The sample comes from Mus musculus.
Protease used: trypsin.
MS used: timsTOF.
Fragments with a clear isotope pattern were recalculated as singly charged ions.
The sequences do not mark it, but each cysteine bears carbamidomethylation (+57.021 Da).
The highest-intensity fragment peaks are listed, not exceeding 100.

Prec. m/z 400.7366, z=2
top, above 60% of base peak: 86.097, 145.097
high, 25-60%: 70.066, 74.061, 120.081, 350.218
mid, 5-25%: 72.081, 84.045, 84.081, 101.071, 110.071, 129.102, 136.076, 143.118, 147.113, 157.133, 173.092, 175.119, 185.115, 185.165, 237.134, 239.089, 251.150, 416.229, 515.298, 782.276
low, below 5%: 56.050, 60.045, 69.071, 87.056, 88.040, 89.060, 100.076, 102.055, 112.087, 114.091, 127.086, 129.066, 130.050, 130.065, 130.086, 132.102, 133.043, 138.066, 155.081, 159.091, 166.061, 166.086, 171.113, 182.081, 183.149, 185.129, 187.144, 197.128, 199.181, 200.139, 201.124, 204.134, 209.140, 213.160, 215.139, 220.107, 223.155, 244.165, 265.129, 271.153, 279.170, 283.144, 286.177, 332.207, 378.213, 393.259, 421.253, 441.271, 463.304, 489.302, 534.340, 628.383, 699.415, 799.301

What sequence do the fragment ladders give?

The precursor has m/z 400.7366 and charge 2+, which gives a neutral mass of 799.459 Da.

y ladder, read from the C-terminal end, beginning with water plus a proton (19.018):
y1 166.086: +147.068 = F
y2 279.170: +113.084 = L/I
y3 416.229: +137.059 = H
y4 515.298: +99.069 = V
y5 628.383: +113.085 = L/I
y6 699.415: +71.032 = A
From the final y ion to the whole peptide (MH+): 101.05 = T

b series, N-terminal residue first, counted from a proton (1.007):
b2 173.092: +172.085 = possibly A + T
b3 286.177: +113.085 = L/I

Peptide: TAIVHLF | calculated mass: 799.459 Da. The ladders do not distinguish L from I.

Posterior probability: 0.98
Identified fragments: 86.097 Imm-L/I; 145.097 a2; 74.061 a1; 350.218 y6^2; 120.081 Imm-F; 72.081 Imm-V; 110.071 Imm-H; 173.092 b2; 416.229 y3; 251.150 internal-HL; 237.134 internal-VH; 185.165 internal-IV-28; 515.298 y4; 157.133 internal-AI-28; 223.155 internal-HL-28; 463.304 internal-IVHL; 628.383 y5; 421.253 internal-AIVH; 166.086 y1; 185.129 internal-AI; 213.160 internal-IV; 155.081 b2-18; 699.415 y6; 209.140 internal-VH-28; 286.177 b3; 279.170 y2